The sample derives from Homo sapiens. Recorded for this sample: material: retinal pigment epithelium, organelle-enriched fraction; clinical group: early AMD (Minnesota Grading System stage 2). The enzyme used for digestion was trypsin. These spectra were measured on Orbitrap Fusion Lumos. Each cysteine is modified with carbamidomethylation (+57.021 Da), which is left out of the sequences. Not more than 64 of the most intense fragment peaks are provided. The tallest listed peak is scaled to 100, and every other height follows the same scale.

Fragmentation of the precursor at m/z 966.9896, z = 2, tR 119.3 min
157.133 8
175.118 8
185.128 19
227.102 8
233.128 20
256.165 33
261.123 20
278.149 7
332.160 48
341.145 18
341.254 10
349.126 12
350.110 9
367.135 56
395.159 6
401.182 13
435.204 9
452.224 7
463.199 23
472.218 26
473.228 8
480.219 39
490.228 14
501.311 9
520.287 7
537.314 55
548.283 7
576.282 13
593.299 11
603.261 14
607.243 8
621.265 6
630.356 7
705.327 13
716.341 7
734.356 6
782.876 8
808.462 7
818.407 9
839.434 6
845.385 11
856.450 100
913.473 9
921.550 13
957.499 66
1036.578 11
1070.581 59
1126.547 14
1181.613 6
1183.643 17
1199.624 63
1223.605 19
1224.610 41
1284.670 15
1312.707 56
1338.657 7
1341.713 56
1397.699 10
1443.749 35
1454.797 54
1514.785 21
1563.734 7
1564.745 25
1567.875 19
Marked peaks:
- 175.118: y1+
- 332.160: internal APY
- 401.182: b4-H2O+
- 463.199: internal PYAM
- 472.218: b5-H2O+
- 490.228: b5+
- 501.311: y4+
- 576.282: internal PYAML
- 603.261: b6-H2O+
- 621.265: b6+
- 630.356: y5+
- 705.327: internal PYAMLE
- 716.341: b7-H2O+
- 734.356: b7+
- 839.434: y14++
- 845.385: b8-H2O+
- 856.450: y7+
- 957.499: y8+
- 1070.581: y9+
- 1181.613: y10-H2O+
- 1199.624: y10+
- 1312.707: y11+
- 1443.749: y12+
- 1514.785: y13+
Hits: {"SAPYAMLELTPEEVVQR": "99%"}
Elemental formula: C85H137N21O28S
Calculated mass: 1931.9663 Da
Explained intensity: 47%
Bond coverage: 11 of 16
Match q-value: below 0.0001
Protein: Retinal guanylyl cyclase 1 (GUCY2D, Q02846)
Precursor neutral mass: 1931.965 Da
Looks chimeric with: DNHLLGTFDLTGIPPAPR (2+), giving b3+ 367.135, b4+ 480.219, y5+ 537.314, b5+ 593.299, y8+ 808.462, y9+ 921.550, y10+ 1036.578, b10+ 1126.547, y11+ 1183.643, y13+ 1341.713, b13+ 1397.699, y14+ 1454.797, y15+ 1567.875